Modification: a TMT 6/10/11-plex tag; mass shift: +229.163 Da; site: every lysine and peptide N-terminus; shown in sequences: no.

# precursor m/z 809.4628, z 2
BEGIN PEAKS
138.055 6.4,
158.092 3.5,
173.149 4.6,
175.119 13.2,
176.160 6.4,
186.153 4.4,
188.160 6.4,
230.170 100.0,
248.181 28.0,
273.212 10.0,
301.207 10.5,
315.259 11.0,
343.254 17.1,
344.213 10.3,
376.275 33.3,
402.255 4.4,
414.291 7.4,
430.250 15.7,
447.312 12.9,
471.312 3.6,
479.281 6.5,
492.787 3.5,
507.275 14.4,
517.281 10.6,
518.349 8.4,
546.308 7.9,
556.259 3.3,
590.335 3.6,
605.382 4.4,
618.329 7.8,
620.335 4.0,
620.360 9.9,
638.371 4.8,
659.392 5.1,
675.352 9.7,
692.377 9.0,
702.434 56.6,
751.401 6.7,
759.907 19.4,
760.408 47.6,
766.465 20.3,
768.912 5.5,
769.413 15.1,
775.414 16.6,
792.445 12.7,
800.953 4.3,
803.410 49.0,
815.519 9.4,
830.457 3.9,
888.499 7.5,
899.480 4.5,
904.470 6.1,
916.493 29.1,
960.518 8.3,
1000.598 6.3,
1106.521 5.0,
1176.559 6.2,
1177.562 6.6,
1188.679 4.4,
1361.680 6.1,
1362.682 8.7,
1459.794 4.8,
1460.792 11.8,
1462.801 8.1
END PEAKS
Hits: {"AESTGQLPSAAK": "99%"}
PTMs: only the fixed ones
Molecular formula: C64[13C]8H122N16[15N]2O23
Mass error: -1.8 ppm
Explained intensity: 51%
Backbone bonds with an ion: 11 of 11
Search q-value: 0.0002
Measured neutral mass: 1616.911 Da
Order not fixed by the main ion series: none
Assigned peaks:
y1: 376.275
y2: 447.312
y3: 518.349
y4: 605.382
y5: 702.434
y6: 815.519
y8: 1000.598
y10: 1188.679
b1: 301.207
b2: 430.250
b3: 517.281
b4: 618.329
b5: 675.352
b6: 803.410
b7: 916.493
a1: 273.212
a2: 402.255
a4: 590.335
a6: 775.414
a7: 888.499
prec-NH3++: 800.953
tag ion: 230.170

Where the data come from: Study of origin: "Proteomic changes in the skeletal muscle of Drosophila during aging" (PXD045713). Species sampled: Drosophila melanogaster. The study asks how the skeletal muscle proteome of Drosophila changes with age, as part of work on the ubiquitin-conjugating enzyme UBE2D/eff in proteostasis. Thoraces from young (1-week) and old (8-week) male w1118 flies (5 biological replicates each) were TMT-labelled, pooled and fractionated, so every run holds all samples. Recorded for this sample: run type: fraction series; strain: w1118; material: thorax (skeletal muscle), male; mixed conditions: age 1 week and 8 weeks; fraction: 13. The enzyme used for digestion was trypsin. Mass spectrometer Orbitrap Fusion, fragmentation HCD.